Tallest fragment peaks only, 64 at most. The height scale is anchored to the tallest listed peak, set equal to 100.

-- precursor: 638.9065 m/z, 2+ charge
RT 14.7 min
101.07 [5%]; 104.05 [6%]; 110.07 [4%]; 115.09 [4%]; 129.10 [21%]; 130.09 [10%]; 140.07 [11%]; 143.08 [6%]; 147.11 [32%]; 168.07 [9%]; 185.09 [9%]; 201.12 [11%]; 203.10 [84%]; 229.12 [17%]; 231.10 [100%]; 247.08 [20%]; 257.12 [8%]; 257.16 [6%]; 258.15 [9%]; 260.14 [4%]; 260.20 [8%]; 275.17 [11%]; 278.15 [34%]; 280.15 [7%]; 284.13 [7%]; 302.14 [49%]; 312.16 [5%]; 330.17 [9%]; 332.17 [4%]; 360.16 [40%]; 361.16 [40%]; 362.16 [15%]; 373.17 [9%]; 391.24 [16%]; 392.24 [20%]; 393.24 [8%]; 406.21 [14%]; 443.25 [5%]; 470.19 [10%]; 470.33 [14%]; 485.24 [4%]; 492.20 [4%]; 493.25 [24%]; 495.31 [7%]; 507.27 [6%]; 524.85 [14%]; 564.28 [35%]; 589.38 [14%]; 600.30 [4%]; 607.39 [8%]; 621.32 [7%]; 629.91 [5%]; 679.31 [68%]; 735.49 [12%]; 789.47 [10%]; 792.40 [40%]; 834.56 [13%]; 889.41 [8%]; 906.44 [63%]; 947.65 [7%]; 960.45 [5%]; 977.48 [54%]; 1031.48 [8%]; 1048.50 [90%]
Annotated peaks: y1 +K 147.11, y2 +L 260.20, y4 +PL 470.33, y5 +H 607.39, y6 +K 735.49, y7 +V 834.56, y8 +L 947.65, y9^2 +T 524.85, b2 +VE 229.12, b3 +T 330.17, b4 +L 443.25, y1-H2O 129.10, y1-NH3 130.09, b3-H2O 312.16, b7-H2O 789.47, a2 201.12, precursor-H2O^2 629.91, imm H 110.07
Possible identities:
  VETLVKHPLLK (near certain)
PTMs: none
Molecular formula: C60H105N15O15
Matched intensity: 17%
Bonds covered: 8 of 10
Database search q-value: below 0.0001
Protein's organism: Nitratidesulfovibrio vulgaris
Precursor neutral mass: 1275.798 Da
Apparently also in the isolation window: TEAANLDASMQK (2+), giving b2 231.10, y2 275.17, b3 302.14, b4 373.17, y3 406.21, y4 493.25, y5 564.28, b6 600.30, y6 679.31, y7 792.40, y8 906.44, y9 977.48

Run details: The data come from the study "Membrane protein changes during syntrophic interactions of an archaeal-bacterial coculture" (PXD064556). The study covers Nitratidesulfovibrio vulgaris str. Hildenborough and Methanococcus maripaludis S2. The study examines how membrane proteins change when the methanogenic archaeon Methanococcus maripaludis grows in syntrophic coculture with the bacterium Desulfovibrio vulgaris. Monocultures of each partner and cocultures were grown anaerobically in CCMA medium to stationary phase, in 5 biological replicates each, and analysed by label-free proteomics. Experimental condition: material: whole cells; medium: CCMA medium, anaerobic, 37 °C; time: stationary phase. Peptides were generated by digestion with trypsin. Acquisition: HCD on Orbitrap Exploris 480.